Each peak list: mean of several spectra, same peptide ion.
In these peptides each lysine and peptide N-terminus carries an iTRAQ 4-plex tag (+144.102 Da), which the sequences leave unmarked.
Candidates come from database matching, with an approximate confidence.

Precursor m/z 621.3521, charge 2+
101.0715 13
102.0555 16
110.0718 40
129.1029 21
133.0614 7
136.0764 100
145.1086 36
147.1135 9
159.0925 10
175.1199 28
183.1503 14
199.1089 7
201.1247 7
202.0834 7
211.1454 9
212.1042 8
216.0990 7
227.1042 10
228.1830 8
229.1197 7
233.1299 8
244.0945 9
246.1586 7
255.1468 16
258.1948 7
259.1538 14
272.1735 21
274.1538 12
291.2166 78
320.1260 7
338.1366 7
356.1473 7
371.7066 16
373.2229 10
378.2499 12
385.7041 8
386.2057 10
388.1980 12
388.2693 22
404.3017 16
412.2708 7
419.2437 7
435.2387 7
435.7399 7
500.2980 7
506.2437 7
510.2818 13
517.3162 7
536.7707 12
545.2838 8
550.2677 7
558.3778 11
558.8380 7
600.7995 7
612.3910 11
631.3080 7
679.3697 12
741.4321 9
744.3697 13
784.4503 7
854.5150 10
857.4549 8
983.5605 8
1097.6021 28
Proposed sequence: NELENLIPR
ID confidence: almost certain, 99%
PTMs: only the fixed ones; Chemical formula: C51[13C]3H92N15[15N]O17; Intensity explained: 23%; Order not fixed by the main ion series: none
Fragment matches: 145.1086 intact tag, 175.1199 y1, 272.1735 y2, 255.1468 y2-NH3, 102.0555 Imm-E, 259.1538 b1, 744.3697 b5, 388.1980 b2, 612.3910 y5, 854.5150 y7, 741.4321 y6, 857.4549 b6, 983.5605 y8, 419.2437 y7-NH3++

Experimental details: This sample is of Plasmodium falciparum origin. The fragmentation method was HCD.